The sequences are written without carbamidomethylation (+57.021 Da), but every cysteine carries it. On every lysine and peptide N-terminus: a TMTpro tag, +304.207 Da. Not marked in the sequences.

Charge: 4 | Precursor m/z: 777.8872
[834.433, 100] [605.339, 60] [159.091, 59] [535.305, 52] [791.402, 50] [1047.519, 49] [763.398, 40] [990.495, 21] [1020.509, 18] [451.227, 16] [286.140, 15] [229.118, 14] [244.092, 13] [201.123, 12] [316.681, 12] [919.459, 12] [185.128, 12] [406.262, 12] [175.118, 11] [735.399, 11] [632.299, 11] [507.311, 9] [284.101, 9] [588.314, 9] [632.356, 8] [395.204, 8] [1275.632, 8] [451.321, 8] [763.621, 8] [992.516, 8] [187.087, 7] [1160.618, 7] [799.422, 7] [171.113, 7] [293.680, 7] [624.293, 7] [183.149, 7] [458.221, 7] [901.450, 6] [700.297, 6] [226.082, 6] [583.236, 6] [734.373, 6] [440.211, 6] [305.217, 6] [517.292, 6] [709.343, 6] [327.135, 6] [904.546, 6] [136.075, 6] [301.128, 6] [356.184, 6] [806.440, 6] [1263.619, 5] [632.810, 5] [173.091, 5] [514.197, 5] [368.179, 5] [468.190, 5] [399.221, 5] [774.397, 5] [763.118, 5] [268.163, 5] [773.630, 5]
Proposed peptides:
1. TEPMAWNETADLGLDIGAQGEPLGYR, probability 0.99
Molecular formula: C130[13C]7H211N33[15N]2O45S
Theoretical neutral mass: 3107.5195 Da
Precursor error: +0.1 ppm
Bond coverage: 16 of 25
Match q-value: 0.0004
Protein's organism: Homo sapiens
Precursor neutral mass: 3107.520 Da
Order not fixed by the main ion series: N7-L14, P22-L23, G24-Y25
Interpreted peaks:
175.12: y1
395.20: y3
605.34: y5
734.37: y6
791.40: y7
919.46: y8
990.50: y9
1047.52: y10
1160.62: y11
1275.63: y12
406.26: b1
535.31: b2
632.36: b3
763.40: b4
834.43: b5
1020.51: b6
588.31: y5-NH3
901.45: y8-H2O
451.23: y8-H2O²⁺
517.29: b2-H2O
507.31: a2
735.40: a4
806.44: a5
992.52: a6
773.63: precursor-NH3⁴⁺
171.11: internal LG
173.09: internal TA
201.12: internal DL-CO
226.08: internal NE-H2O
229.12: internal DL
244.09: internal NE
268.16: internal PLG
286.14: internal DLG
301.13: internal WN
399.22: internal DLGL
136.08: imm(Y)
159.09: imm(W)

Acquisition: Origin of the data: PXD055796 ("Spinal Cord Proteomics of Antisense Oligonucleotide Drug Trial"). The biological source of the sample is Homo sapiens. Sample conditions: run type: fraction series; material: spinal cord tissue; extract: high-pH reversed-phase peptide fraction; fraction: 60. Proteins were cut into peptides with trypsin. Data were collected with HCD fragmentation on Orbitrap Astral.